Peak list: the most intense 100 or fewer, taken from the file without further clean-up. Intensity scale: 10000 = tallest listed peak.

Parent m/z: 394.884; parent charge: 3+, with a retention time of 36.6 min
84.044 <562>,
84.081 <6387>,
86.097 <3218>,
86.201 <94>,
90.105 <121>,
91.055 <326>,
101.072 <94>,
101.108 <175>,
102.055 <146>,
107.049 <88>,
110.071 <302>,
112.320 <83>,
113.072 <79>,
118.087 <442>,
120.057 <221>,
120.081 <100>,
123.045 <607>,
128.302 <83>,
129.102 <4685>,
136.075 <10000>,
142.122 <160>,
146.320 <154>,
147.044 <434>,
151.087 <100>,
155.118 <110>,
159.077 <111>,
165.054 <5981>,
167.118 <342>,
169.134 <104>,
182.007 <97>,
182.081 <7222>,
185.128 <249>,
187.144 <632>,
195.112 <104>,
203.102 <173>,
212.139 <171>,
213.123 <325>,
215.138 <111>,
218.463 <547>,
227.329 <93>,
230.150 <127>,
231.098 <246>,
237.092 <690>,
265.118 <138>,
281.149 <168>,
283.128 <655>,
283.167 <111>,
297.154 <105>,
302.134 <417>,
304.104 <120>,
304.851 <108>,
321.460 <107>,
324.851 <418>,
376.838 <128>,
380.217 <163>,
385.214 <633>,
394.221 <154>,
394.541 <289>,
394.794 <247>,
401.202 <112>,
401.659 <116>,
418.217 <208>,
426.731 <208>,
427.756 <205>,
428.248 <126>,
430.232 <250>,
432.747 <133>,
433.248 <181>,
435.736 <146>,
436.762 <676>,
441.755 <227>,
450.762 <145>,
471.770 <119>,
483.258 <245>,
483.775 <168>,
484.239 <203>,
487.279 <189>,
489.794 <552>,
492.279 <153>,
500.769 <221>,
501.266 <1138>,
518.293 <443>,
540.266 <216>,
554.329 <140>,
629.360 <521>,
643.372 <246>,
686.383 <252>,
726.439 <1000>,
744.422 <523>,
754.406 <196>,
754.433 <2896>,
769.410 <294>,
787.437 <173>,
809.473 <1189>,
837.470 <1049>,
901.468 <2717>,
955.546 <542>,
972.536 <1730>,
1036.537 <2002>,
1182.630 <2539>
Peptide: KTEAAKGTLTY - 0.99
PTMs: none | Elemental formula: C52H87N13O18 | Cleavages seen: 8 of 10 | Residues whose order the peaks leave open: K1-T2, E3-A4
Annotated peaks: 182.08 = y1 | 283.13 = y2 | 230.15 = b2 | 430.23 = b4 | 501.27 = b5 | 629.36 = b6 | 686.38 = b7 | 787.44 = b8 | 450.76 = b9++ | 265.12 = y2-H2O | 1036.54 = y10-H2O | 212.14 = b2-H2O | 213.12 = b2-NH3 | 483.26 = b5-H2O | 484.24 = b5-NH3 | 769.41 = b8-H2O | 385.21 = b8-H2O++ | 441.76 = b9-H2O++ | 492.28 = b10-H2O++ | 101.11 = a1 | 1182.63 = parent | 302.13 = int. TEA | 84.04 = imm(E-H2O) | 84.08 = imm(K-NH3) | 86.10 = imm(L/I) | 102.06 = imm(E) | 136.08 = imm(Y)

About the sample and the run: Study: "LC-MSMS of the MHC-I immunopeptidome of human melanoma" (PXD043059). The sample originates from Homo sapiens. Conditions of this sample: extract: MHC class I immunoprecipitated peptides. A protease was not used on the sample before the peptides were measured. Acquisition instrument: orbitrap.